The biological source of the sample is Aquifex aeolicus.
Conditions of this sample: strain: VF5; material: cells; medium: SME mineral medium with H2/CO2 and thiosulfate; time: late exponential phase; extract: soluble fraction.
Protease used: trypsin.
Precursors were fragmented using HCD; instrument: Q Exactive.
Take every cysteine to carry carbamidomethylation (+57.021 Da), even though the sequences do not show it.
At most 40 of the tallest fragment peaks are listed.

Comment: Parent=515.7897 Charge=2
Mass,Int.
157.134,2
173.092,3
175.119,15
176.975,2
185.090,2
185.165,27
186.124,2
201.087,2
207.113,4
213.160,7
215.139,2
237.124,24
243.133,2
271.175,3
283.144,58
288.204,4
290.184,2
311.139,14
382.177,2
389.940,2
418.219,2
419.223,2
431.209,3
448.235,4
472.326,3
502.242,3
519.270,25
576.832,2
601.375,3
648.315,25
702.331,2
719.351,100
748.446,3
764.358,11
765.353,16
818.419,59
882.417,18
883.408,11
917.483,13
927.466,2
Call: IVGCEALIR
ID confidence: 99%
Modified residues: only the fixed ones; Measured neutral mass: 1029.565 Da; Residues whose order the peaks leave open: G3-C4, A6-L7
Explained peaks: 175.12 -> y1; 185.17 -> a2; 213.16 -> b2; 271.18 -> y2-17; 288.20 -> y2; 472.33 -> y4; 601.38 -> y5; 818.42 -> y7; 917.48 -> y8
Likely also present: FYAEACLR, 2+, precursor 515.25. Ions: 311.14 -> b2; 382.18 -> b3; 448.24 -> y3; 519.27 -> y4; 648.32 -> y5; 719.35 -> y6; 882.42 -> y7